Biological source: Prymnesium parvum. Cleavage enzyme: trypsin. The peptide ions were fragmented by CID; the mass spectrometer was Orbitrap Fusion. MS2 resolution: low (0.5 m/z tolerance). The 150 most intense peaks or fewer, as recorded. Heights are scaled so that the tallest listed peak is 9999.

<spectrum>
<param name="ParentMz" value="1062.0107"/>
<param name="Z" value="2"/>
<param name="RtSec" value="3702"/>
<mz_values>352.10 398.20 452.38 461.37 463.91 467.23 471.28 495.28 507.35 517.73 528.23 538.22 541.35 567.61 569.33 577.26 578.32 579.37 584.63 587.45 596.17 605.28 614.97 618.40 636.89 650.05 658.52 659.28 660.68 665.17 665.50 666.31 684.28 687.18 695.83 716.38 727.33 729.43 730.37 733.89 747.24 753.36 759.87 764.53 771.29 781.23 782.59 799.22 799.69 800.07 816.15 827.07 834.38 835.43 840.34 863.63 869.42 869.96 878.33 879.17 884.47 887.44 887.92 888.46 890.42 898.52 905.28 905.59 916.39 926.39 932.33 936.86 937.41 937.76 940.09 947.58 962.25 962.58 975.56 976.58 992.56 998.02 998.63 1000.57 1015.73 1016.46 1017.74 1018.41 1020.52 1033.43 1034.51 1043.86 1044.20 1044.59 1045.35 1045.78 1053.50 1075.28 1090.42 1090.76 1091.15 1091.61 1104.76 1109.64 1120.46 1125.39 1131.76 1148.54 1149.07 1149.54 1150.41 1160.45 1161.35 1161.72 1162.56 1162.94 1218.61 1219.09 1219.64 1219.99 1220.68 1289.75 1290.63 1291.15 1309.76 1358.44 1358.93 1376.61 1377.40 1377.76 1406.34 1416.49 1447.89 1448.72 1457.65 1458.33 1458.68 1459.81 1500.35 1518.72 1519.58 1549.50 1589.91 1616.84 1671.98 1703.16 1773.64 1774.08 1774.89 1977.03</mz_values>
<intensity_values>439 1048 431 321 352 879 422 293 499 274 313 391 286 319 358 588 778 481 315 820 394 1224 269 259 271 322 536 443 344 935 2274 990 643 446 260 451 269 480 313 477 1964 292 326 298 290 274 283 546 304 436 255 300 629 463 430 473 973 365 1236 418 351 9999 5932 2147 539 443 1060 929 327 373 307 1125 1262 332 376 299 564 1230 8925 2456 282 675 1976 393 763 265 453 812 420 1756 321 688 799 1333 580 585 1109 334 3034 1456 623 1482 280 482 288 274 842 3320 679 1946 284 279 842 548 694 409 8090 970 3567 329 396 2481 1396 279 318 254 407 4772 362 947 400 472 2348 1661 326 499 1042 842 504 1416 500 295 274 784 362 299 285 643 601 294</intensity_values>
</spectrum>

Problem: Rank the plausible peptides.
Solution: {"SYVPSAAASAGADPNVSASSSVK": "99%"}

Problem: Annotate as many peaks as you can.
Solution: 507.35 y(5), 577.26 a(6), 578.32 y(6), 587.45 b(6)-H2O, 605.28 b(6), 665.50 y(7), 666.31 y(7) isotope, 729.43 b(8)-H2O, 747.24 b(8), 764.53 y(8), 834.38 b(9), 878.33 y(9), 879.17 y(9) isotope, 887.92 y(20) 2+, 905.28 b(10), 937.41 y(21) 2+, 962.58 b(11), 975.56 y(10), 976.58 y(10) isotope, 1018.41 y(22) 2+, 1033.43 b(12), 1034.51 b(12) isotope, 1090.42 y(11), 1148.54 b(13), 1161.35 y(12), 1218.61 y(13), 1289.75 y(14), 1290.63 y(14) isotope, 1376.61 y(15), 1447.89 y(16), 1448.72 y(16) isotope, 1458.68 b(16), 1459.81 b(16) isotope, 1518.72 y(17), 1519.58 y(17) isotope, 1589.91 y(18), 1616.84 b(18), 1977.03 b(22)

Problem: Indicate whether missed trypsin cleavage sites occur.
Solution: Missed cleavages: none.

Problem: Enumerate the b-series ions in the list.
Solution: b6, b8, b9, b10, b11, b12, b13, b16, b18 and b22.

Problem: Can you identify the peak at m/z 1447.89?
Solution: Assignment for m/z 1447.89: y(16), i.e. the last 16 residues (ASAGADPNVSASSSVK), charge 1+.

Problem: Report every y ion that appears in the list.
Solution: y5, y6, y7, y8, y9, y10, y11, y12, y13, y14, y15, y16, y17, y18, y20, y21 and y22.